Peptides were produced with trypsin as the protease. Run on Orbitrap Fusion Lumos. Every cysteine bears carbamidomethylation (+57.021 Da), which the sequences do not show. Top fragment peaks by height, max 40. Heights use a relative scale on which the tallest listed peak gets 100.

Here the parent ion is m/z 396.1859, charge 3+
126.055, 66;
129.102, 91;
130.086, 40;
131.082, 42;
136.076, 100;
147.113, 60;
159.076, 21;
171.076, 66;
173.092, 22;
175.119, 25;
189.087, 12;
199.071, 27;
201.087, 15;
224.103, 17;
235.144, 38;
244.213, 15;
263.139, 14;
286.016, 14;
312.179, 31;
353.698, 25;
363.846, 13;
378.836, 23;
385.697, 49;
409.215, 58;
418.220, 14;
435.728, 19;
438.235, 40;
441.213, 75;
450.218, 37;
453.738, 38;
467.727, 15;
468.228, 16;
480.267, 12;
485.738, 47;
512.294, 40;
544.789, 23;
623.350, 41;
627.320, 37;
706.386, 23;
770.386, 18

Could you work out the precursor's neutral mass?
That works out to 1185.536 Da: (m/z − 1.00728) × 3.

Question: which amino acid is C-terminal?
That is lysine (K).

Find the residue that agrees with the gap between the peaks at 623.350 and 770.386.
Measured gap 147.036 versus residue mass 147.035: a match to methionine (M) with oxidation.

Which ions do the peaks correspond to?
147.113 = y1, 438.235 = y4, 623.350 = y6, 312.179 = y6++, 770.386 = y7, 385.697 = y7++, 450.218 = y8++, 485.738 = y9++, 129.102 = y1-H2O, 130.086 = y1-NH3, 706.386 = y7-CH4SO, 353.698 = y7-CH4SO++, 418.220 = y8-CH4SO++, 441.213 = y8-H2O++, 453.738 = y9-CH4SO++, 199.071 = b2-H2O, 189.087 = a2

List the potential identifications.
ESAEM[+15.9949]GKGSFK (confidence 0.99)